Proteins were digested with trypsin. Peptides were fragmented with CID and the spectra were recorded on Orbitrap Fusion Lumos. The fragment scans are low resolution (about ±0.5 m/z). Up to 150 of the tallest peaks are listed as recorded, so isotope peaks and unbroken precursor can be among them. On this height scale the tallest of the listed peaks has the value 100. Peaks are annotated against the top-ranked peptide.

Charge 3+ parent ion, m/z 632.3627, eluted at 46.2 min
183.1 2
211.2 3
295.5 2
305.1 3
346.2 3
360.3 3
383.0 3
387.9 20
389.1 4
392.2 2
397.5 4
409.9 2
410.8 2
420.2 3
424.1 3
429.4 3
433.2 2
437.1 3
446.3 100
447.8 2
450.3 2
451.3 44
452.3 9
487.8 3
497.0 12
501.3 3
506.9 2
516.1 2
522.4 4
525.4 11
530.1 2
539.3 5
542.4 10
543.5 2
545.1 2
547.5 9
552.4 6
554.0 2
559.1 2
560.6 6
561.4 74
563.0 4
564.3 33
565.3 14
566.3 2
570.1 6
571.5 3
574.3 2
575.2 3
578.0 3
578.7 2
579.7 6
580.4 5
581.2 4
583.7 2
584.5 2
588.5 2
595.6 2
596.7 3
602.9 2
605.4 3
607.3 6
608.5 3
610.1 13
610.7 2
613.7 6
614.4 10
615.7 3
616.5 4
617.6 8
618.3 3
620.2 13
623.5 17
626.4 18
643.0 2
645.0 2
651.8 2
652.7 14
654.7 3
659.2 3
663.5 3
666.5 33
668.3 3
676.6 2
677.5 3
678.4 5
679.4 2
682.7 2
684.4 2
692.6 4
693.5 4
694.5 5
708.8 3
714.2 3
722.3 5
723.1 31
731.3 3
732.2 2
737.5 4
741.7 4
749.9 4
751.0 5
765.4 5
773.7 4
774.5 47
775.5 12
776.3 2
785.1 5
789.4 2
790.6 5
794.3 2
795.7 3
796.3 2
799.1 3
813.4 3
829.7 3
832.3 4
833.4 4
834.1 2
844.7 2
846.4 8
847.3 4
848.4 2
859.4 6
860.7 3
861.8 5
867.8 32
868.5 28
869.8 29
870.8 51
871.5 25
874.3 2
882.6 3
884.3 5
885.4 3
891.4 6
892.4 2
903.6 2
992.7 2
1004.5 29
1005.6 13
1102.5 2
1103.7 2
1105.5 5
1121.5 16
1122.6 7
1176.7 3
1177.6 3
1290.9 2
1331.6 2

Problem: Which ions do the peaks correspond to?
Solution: 451.3: y1+ | 564.3: y2+ | 677.5: y3+ | 774.5: y4+ | 387.9: y4++ | 903.6: y5+ | 1004.5: y6+ | 1176.7: y8+ | 891.4: b5+ | 446.3: b5++ | 497.0: b6++ | 1121.5: b7+ | 561.4: b7++ | 610.1: b8++ | 1331.6: b9+ | 666.5: b9++ | 723.1: b10++ | 626.4: prec-H2O+++ | 565.3: y2+ isotope | 775.5: y4+ isotope | 892.4: b5+ isotope | 1005.6: y6+ isotope | 1122.6: b7+ isotope

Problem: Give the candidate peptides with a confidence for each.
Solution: [TMTpro]-REEGDTEPLLK[TMTpro]
Assignment confidence: confident, 99%

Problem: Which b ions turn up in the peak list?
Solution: b5, b6, b7, b8, b9 and b10.

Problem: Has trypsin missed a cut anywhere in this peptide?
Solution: Uncut after R1; total 1.